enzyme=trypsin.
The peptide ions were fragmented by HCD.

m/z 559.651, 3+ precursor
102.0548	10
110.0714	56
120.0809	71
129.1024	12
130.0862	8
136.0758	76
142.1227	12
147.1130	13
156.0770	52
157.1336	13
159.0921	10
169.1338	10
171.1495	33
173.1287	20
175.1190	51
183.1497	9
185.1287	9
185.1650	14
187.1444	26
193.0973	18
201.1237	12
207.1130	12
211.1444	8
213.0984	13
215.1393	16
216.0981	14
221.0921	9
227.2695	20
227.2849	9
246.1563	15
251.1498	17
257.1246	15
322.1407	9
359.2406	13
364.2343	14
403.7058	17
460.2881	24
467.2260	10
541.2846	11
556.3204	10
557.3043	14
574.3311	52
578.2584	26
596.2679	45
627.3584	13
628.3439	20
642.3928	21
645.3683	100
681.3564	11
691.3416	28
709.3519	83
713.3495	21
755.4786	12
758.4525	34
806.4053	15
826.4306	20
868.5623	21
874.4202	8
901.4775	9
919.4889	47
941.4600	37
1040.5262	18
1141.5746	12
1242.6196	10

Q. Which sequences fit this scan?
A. {"ESLHELPLIANTIAR": "very strong, 99%"}

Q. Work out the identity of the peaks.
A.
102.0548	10 a1
110.0714	56 Imm-H
120.0809	71 none
129.1024	12 none
130.0862	8 none
136.0758	76 none
142.1227	12 none
147.1130	13 none
156.0770	52 none
157.1336	13 IA-28 internal
159.0921	10 none
169.1338	10 none
171.1495	33 none
173.1287	20 SL-28 internal
175.1190	51 y1
183.1497	9 LP-28 internal
185.1287	9 IA internal
185.1650	14 none
187.1444	26 TI-28 internal
193.0973	18 none
201.1237	12 SL internal
207.1130	12 none
211.1444	8 LP internal
213.0984	13 none
215.1393	16 TI internal
216.0981	14 NT internal
221.0921	9 none
227.2695	20 none
227.2849	9 none
246.1563	15 y2
251.1498	17 LH internal
257.1246	15 none
322.1407	9 none
359.2406	13 y3
364.2343	14 none
403.7058	17 b7^2
460.2881	24 y4
467.2260	10 b4
541.2846	11 none
556.3204	10 y5-18
557.3043	14 y5-17
574.3311	52 y5
578.2584	26 b5-18
596.2679	45 b5
627.3584	13 y6-18
628.3439	20 y6-17
642.3928	21 none
645.3683	100 y6
681.3564	11 a6
691.3416	28 b6-18
709.3519	83 b6
713.3495	21 none
755.4786	12 none
758.4525	34 y7
806.4053	15 b7
826.4306	20 none
868.5623	21 none
874.4202	8 none
901.4775	9 b8-18
919.4889	47 b8
941.4600	37 none
1040.5262	18 none
1141.5746	12 none
1242.6196	10 none